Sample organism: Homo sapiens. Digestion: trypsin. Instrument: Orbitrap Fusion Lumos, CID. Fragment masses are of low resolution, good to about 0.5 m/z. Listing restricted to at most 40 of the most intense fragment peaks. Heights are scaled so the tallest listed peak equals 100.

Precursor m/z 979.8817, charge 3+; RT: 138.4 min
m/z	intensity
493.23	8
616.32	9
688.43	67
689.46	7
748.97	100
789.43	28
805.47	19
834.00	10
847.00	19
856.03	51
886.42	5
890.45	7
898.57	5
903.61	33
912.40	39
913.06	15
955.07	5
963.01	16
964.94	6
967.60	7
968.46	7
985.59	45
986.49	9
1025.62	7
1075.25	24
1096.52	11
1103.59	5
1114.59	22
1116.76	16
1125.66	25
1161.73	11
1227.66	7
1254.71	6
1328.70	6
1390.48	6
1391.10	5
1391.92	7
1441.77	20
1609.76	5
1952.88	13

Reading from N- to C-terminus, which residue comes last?
K, lysine.

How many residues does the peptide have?
A total of 23 residues.

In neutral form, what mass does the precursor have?
It comes to 2936.623 Da, via (m/z − 1.00728) × 3.

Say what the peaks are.
688.43: y4, 789.43: y5, 985.59: y7, 493.23: y7²⁺, 1114.59: y8, 1227.66: y9, 1328.70: y10, 1441.77: y11, 1161.73: y19²⁺, 1254.71: y21²⁺, 616.32: b4, 886.42: b6, 1096.52: b8, 748.97: b12²⁺, 1609.76: b13, 805.47: b13²⁺, 856.03: b14²⁺, 912.40: b15²⁺, 1952.88: b16, 1025.62: b17²⁺, 1075.25: b18²⁺, 1125.66: b19²⁺, 967.60: y7-H2O, 847.00: b14-H2O²⁺, 903.61: b15-H2O²⁺, 1116.76: b19-H2O²⁺, 689.46: y4 13C, 986.49: y7 13C

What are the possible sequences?
(+229.16)-AEGENRPIATLDLTLEPVTPSQK(+229.16)
ID confidence: 0.99